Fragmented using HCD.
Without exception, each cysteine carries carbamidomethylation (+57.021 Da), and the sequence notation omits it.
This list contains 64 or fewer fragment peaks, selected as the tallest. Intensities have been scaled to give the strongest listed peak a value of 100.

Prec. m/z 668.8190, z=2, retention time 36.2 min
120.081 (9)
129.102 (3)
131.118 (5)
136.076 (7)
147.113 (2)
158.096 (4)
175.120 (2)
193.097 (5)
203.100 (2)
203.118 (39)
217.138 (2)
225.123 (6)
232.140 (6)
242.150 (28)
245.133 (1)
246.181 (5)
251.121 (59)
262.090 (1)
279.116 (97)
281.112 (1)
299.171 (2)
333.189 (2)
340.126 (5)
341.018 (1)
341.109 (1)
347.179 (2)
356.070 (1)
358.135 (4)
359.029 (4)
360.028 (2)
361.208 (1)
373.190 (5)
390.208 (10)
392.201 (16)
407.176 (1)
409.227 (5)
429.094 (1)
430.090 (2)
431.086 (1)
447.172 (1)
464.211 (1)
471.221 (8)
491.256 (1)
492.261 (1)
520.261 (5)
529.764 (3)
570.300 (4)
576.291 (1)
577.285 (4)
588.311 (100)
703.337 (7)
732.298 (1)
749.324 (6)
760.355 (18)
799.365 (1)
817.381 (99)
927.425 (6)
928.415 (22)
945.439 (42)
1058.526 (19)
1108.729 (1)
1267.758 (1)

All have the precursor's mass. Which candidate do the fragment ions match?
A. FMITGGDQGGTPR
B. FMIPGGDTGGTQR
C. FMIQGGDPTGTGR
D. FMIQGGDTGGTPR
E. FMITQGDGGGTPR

C: FMIQGGDPTGTGR. How many b and y ions does each candidate match? 6 for A, 6 for B, 17 for C, 13 for D and 6 for E.

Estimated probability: 99%
Ions assigned:
immonium F 120.081
y1 175.120
internal-MI-CO 217.138
y2 232.140
internal-IQ 242.150
internal-MI 245.133
a2 251.121
b2 279.116
internal-IQG 299.171
y3 333.189
internal-QGGD 358.135
y4-NH3 373.190
y4 390.208
b3 392.201
y10-H2O^2 464.211
y5 491.256
a4 492.261
b4 520.261
y11^2 529.764
y6-H2O 570.300
b5 577.285
y6 588.311
y7 703.337
b7-NH3 732.298
b7 749.324
y8 760.355
y9-H2O 799.365
y9 817.381
y10-H2O 927.425
y10-NH3 928.415
y10 945.439
y11 1058.526